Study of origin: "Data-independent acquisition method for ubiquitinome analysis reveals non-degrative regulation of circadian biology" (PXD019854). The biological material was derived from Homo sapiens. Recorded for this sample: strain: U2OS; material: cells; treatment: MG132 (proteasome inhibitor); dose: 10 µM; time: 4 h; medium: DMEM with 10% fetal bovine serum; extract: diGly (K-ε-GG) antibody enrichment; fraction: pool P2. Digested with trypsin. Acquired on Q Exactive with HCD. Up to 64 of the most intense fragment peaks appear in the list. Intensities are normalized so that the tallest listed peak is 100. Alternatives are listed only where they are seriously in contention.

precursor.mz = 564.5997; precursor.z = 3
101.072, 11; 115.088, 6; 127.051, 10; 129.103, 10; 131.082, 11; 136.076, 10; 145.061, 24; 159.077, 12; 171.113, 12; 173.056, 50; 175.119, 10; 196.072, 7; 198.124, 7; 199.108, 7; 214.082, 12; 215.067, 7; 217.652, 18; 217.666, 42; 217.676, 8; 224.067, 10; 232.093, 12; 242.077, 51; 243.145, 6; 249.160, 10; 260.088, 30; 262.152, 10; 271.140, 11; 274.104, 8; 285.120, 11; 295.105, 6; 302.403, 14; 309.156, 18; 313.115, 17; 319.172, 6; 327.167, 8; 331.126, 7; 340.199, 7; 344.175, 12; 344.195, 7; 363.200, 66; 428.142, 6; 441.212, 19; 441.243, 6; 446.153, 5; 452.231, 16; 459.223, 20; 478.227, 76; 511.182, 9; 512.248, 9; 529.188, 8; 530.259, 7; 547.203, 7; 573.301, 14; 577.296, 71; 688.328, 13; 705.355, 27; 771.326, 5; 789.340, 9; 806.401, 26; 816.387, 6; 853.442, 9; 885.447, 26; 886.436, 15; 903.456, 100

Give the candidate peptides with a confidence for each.
DGSADTK(gg)PTQVDTSR
Reliability: secure, 99%
Alternative assignments: none

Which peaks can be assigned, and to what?
175.119 y1; 262.152 y2; 363.200 y3; 478.227 y4; 577.296 y5; 705.355 y6; 806.401 y7; 903.456 y8; 452.231 y8^2; 573.301 y9^2; 173.056 b2; 260.088 b3; 331.126 b4; 446.153 b5; 547.203 b6; 789.340 b7; 688.328 y6-NH3; 344.175 y6-H2O^2; 885.447 y8-H2O; 886.436 y8-NH3; 242.077 b3-H2O; 313.115 b4-H2O; 428.142 b5-H2O; 529.188 b6-H2O; 771.326 b7-H2O; 145.061 a2; 232.093 a3; 131.082 internal SA-CO; 159.077 internal SA; 171.113 internal PT-CO; 199.108 internal PT; 274.104 internal SAD; 309.156 internal PTQ-H2O; 327.167 internal PTQ; 340.199 internal K(gg)P; 344.195 internal TK(gg); 441.212 internal DTK(gg)-H2O; 441.243 internal TK(gg)P; 459.223 internal DTK(gg); 530.259 internal ADTK(gg); 101.072 immonium Q